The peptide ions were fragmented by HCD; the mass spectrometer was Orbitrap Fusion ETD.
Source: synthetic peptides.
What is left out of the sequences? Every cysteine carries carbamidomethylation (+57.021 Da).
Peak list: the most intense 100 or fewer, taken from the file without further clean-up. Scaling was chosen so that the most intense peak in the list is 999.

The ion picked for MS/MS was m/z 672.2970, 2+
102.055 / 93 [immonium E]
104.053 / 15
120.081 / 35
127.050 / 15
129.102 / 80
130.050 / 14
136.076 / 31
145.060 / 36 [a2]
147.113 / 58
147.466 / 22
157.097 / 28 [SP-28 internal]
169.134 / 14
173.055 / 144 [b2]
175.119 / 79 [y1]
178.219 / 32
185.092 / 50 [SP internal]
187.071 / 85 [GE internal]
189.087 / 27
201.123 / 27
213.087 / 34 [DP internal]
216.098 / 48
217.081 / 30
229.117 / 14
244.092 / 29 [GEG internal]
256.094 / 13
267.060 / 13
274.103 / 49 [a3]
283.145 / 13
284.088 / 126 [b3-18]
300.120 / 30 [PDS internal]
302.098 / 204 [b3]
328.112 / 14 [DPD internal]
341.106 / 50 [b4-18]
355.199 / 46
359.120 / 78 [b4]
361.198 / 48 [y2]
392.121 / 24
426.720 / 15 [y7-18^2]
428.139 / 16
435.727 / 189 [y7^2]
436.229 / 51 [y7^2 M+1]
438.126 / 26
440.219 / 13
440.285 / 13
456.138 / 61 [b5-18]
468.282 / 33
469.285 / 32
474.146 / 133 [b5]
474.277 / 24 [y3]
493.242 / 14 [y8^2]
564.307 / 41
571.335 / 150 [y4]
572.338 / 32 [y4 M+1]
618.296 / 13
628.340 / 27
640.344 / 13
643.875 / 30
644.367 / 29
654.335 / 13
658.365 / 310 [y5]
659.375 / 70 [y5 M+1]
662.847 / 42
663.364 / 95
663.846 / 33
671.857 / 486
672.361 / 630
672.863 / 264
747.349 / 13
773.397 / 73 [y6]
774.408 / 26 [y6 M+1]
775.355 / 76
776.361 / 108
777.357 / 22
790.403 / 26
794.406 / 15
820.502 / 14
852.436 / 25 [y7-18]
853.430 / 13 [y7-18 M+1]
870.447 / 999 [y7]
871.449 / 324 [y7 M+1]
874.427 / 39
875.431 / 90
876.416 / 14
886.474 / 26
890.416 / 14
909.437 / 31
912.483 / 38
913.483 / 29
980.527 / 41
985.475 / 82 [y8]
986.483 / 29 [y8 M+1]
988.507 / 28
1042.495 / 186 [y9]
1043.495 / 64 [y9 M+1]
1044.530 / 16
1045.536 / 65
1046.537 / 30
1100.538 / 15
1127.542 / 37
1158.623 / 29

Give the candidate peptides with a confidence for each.
DGEGDPDSPLWR, probability 0.99

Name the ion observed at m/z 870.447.
m/z 870.447 corresponds to y7, i.e. the last 7 residues (PDSPLWR), charge 1+.

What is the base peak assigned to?
m/z 870.447 = y7; the last 7 residues (PDSPLWR), charge 1+.

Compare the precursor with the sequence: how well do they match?
We calculate m/z 672.2968, so the error is +0.4 ppm.